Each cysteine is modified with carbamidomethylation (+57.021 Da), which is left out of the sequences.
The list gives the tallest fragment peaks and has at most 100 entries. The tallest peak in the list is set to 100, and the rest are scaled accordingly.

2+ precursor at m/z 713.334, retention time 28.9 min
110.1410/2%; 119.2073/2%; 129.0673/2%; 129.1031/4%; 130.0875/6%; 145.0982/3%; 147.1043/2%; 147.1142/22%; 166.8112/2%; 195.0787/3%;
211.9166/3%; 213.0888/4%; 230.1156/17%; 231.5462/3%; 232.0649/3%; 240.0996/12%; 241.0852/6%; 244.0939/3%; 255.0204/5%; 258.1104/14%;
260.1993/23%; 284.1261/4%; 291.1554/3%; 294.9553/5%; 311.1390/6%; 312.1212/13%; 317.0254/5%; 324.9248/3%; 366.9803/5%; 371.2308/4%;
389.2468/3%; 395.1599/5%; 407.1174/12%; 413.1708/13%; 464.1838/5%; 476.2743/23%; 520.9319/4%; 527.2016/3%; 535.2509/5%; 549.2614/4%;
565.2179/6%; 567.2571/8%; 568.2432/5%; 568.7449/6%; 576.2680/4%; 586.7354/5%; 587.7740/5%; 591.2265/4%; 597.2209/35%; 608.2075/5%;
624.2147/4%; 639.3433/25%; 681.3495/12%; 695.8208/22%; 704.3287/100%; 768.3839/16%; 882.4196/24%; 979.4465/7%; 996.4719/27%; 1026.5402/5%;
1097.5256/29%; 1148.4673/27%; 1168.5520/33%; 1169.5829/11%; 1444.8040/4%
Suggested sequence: QEATNNEYSEIK
P(correct): 99%
Modifications: none | Elemental formula: C59H92N16O25 | Calculated monoisotopic mass: 1424.6420 Da | Source protein: Sialic acid-binding Ig-like lectin 7 (SIGLEC7, Q9Y286) | Protein positions: 453-464
Annotation: y1-H2O at 129.10 | y1-NH3 at 130.09 | y1 at 147.11 | a2 at 230.12 | b2-H2O at 240.10 | b2-NH3 at 241.09 | internal NE at 244.09 | b2 at 258.11 | y2 at 260.20 | b3-H2O at 311.14 | b3-NH3 at 312.12 | y3-H2O at 371.23 | y3 at 389.25 | b4-NH3 at 413.17 | y4 at 476.27 | b5-NH3 at 527.20 | y9^2+ at 549.26 | y10-NH3^2+ at 576.27 | y5 at 639.34 | parent-H2O^2+ at 704.33 | y6 at 768.38 | y7 at 882.42 | y8-NH3 at 979.45 | y8 at 996.47 | y9 at 1097.53 | b10-H2O at 1148.47 | y10 at 1168.55

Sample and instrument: The analysed material came from Homo sapiens. The peptide ions were fragmented by HCD.